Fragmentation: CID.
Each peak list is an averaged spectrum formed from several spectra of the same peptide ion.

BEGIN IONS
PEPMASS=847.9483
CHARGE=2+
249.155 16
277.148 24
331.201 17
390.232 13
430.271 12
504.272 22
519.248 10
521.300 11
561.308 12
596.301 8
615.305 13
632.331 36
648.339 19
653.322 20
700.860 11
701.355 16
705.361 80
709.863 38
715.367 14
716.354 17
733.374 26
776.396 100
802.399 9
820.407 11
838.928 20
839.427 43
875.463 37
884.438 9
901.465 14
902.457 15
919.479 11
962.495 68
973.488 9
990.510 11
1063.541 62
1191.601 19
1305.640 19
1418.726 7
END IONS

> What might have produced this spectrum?
- YILNQTSVAGSMVGVR (prob. 99%)

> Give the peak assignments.
776.396 is y8 | 705.361 is y7 | 962.495 is y10 | 1063.541 is y11 | 839.427 is precursor-NH3++ | 709.863 is y14++ | 875.463 is y9 | 632.331 is b5 | 733.374 is b6 | 277.148 is b2 | 504.272 is b4 | 653.322 is y13++ | 838.928 is precursor-H2O++ | 648.339 is y6 | 1191.601 is y12 | 1305.640 is y13 | 331.201 is y3 | 716.354 is b6-NH3 | 249.155 is a2 | 701.355 is y14-NH3++ | 902.457 is b8-H2O isotope | 715.367 is b6-H2O | 901.465 is b8-H2O | 615.305 is b5-NH3 | 390.232 is b3 | 561.308 is y5 | 430.271 is y4 | 820.407 is b7 | 919.479 is b8 | 990.510 is b9 | 700.860 is y14-H2O++ | 802.399 is b7-H2O | 973.488 is b9-NH3 | 596.301 is y12++ | 1418.726 is y14

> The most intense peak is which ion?
The peak at m/z 776.396 comes from y8, that is, the last 8 residues (AGSMVGVR), charge 1+.

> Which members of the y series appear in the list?
y3, y4, y5, y6, y7, y8, y9, y10, y11, y12, y13 and y14.

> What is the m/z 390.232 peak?
The peak at m/z 390.232 is the ion b3, which here means the first 3 residues (YIL), charge 1+.

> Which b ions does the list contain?
b2, b3, b4, b5, b6, b7, b8 and b9.